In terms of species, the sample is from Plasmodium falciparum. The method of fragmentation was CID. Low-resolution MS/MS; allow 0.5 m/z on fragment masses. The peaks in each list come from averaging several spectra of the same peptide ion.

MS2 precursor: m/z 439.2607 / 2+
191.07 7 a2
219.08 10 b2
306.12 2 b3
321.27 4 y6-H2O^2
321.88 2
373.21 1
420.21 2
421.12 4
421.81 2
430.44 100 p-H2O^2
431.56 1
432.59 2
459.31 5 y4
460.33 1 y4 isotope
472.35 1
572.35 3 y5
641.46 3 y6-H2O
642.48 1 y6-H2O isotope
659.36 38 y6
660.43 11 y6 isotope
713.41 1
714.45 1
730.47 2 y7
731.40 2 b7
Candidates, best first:
  FASLALQK | confident
Explained intensity: 92%